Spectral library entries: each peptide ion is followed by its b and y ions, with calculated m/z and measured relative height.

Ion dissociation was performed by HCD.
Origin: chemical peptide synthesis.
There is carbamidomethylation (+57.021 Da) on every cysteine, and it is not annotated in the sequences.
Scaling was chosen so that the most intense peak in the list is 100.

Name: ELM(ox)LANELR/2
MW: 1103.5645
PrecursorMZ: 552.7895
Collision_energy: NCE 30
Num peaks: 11
175.119 11 y1
243.134 8 b2
288.203 19 y2
390.169 12 b3
417.246 9 y3
431.726 13 y7^2
488.268 3 y8^2
531.289 54 y4
602.326 100 y5
715.410 90 y6
862.445 28 y7

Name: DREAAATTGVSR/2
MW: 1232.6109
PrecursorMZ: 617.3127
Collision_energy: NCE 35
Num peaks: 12
175.119 23 y1
262.151 5 y2
272.135 5 b2
559.799 100 y11^2
620.336 11 y6
691.373 8 y7
762.410 9 y8
816.385 4 b8
833.448 12 y9
873.406 10 b9
962.490 14 y10
972.474 8 b10

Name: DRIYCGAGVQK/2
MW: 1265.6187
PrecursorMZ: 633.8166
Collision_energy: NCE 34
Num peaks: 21
147.113 47 y1
272.135 9 b2
275.171 26 y2
374.240 6 y3
383.171 8 b6^2
385.219 6 b3
418.690 10 b7^2
431.261 11 y4
447.200 11 b8^2
548.283 8 b4
559.320 5 y6
576.303 32 y10^2
708.313 6 b5
719.350 6 y7
765.335 19 b6
836.372 24 b7
882.414 9 y8
893.393 100 b8
992.462 77 b9
995.498 5 y9
1120.520 29 b10

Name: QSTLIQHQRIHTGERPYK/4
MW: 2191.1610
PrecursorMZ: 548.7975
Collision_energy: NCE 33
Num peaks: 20
147.113 25 y1
216.098 8 b2
425.725 22 y7^2
462.253 7 y11^3
507.939 57 y12^3
550.625 18 y13^3
588.320 100 y14^3
626.015 40 y15^3
628.847 22 y10^2
659.697 42 y16^3
682.692 23 b17^3
688.708 27 y17^3
692.373 10 y5
692.876 43 y11^2
749.394 23 y6
761.405 90 y12^2
825.435 57 y13^2
850.442 30 y7
881.977 25 y14^2
938.519 8 y15^2

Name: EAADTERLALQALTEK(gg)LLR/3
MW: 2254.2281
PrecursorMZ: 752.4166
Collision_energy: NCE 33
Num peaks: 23
175.119 28 y1
201.087 12 b2
288.203 13 y2
401.287 10 y3
437.261 16 y6^2
493.803 8 y7^2
599.807 11 b11^2
635.325 14 b12^2
643.425 22 y4
772.468 31 y5
873.515 100 y6
935.049 18 y15^2
957.464 24 b9
984.523 13 b17^2
986.599 31 y7
992.563 34 y16^2
1028.081 57 y17^2
1057.636 46 y8
1070.548 29 b10
1185.695 14 y9
1198.606 13 b11
1269.643 19 b12
1382.727 9 b13

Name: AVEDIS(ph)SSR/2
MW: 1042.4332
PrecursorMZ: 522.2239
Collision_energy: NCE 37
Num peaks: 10
171.113 100 b2
175.119 57 y1
262.151 19 y2
300.155 6 b3
315.136 4 y5^2
349.183 32 y3
415.182 7 b4
516.181 18 y4
744.292 7 y6
873.335 9 y7

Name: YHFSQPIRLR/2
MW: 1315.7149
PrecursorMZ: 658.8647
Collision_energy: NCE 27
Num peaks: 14
175.119 54 y1
288.203 12 y2
301.130 100 b2
448.198 42 b3
508.804 27 y8^2
535.230 8 b4
577.333 33 y9^2
654.441 39 y5
663.289 18 b5
782.500 6 y6
869.532 26 y7
1016.600 37 y8
1029.526 9 b8
1142.611 30 b9

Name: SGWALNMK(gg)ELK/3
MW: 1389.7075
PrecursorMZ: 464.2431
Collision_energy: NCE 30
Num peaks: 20
145.061 55 b2
147.113 54 y1
260.197 48 y2
331.140 53 b3
381.713 11 y5^2
389.239 29 y3
402.177 52 b4
438.734 11 y6^2
495.276 14 y7^2
515.261 11 b5
530.795 16 y8^2
623.834 10 y9^2
629.304 6 b6
631.377 76 y4
652.345 3 y10^2
760.345 3 b7
762.418 58 y5
876.461 100 y6
989.545 35 y7
1060.582 31 y8

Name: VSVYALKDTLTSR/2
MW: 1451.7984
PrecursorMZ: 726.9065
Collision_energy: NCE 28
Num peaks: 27
175.119 8 y1
187.108 19 b2
262.151 7 y2
286.176 20 b3
363.199 11 y3
410.730 4 y7^2
449.239 14 b4
467.272 4 y8^2
476.283 9 y4
502.790 24 y9^2
520.277 16 b5
577.330 38 y5
584.322 100 y10^2
633.361 12 b6
633.856 83 y11^2
677.372 69 y12^2
692.357 76 y6
761.456 4 b7
820.452 83 y7
876.483 16 b8
933.536 68 y8
977.530 2 b9
1004.573 67 y9
1090.614 4 b10
1167.637 39 y10
1266.705 9 y11
1353.737 2 y12